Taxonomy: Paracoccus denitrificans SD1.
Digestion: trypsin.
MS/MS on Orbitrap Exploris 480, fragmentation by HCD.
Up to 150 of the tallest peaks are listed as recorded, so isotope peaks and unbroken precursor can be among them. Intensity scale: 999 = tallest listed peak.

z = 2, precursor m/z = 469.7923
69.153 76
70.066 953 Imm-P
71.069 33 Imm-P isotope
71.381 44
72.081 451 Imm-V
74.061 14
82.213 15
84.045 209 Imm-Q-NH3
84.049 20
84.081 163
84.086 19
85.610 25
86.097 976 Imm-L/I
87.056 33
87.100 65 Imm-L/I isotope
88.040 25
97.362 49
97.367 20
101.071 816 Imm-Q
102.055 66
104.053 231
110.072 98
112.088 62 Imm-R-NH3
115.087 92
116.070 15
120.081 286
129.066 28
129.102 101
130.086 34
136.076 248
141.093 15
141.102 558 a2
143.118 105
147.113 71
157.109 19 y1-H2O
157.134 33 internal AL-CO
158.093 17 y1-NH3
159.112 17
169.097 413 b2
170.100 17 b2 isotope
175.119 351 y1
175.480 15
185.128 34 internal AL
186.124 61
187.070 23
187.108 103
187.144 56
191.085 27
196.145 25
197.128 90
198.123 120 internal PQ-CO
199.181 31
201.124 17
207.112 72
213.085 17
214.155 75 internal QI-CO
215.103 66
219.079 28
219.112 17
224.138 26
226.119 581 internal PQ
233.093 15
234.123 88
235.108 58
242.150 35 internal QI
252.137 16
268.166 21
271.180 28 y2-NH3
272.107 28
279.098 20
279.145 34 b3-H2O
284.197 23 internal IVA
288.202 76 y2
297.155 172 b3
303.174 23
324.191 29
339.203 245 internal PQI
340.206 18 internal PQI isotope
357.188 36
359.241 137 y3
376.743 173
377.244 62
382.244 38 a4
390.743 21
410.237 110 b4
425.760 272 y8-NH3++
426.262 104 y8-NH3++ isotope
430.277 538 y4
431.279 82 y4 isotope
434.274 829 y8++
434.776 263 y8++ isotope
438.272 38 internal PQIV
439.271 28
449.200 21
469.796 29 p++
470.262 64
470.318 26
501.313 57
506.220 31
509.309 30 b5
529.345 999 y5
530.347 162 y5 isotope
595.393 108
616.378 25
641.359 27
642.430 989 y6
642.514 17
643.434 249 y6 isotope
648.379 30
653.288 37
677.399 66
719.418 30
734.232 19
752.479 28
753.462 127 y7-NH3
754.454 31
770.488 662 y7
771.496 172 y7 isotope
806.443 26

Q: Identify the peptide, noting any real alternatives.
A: APQIVAALR
Confidence: 0.99
Next best: -

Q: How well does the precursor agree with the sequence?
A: Calculated m/z 469.7927 implies an error of -0.9 ppm.

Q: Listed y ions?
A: y1, y2, y3, y4, y5, y6, y7 and y8.

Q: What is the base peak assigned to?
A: That peak, m/z 529.345, is y5: the last 5 residues (VAALR), charge 1+.

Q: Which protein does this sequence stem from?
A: FAD linked oxidase domain protein (Pden_4399, A1BAB9), residues 17 to 25.